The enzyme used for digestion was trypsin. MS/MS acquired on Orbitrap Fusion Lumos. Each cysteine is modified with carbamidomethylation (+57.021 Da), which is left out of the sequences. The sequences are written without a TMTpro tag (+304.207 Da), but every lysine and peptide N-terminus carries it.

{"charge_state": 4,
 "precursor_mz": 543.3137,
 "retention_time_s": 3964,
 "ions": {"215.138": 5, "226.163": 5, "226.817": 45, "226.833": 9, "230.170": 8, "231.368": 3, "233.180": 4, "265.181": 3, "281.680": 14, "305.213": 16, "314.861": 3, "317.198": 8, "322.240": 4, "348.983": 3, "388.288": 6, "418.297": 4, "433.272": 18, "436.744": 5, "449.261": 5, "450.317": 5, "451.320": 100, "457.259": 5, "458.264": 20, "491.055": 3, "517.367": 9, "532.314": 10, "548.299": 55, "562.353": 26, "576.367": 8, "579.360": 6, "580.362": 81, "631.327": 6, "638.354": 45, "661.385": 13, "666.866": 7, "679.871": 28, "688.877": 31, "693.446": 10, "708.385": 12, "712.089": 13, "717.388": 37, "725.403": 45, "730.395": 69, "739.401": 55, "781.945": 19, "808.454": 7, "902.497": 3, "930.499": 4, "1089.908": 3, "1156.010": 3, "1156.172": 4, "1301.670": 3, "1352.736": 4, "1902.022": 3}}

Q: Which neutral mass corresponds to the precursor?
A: It is 2169.226 Da, since (m/z − 1.00728) × 4 gives that value.

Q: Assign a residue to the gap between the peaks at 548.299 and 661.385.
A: The difference is 113.086, which corresponds to leucine or isoleucine (L/I), residue mass 113.084.

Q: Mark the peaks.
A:
451.320,y1
226.163,y1 2+
580.362,y2
693.446,y3
433.272,b1
548.299,b2
661.385,b3
808.454,b4
532.314,b6 2+
638.354,b8 2+
688.877,b9 2+
739.401,b10 2+
562.353,y2-H2O
281.680,y2-H2O 2+
679.871,b9-H2O 2+
730.395,b10-H2O 2+
215.138,TL internal
305.213,intact tag

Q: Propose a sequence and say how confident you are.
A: QDIFVRPDTTLEK (0.99)

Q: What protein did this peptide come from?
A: Acetyl-CoA acyltransferase (Bd2070, Q6MLE2), residues 229 to 241.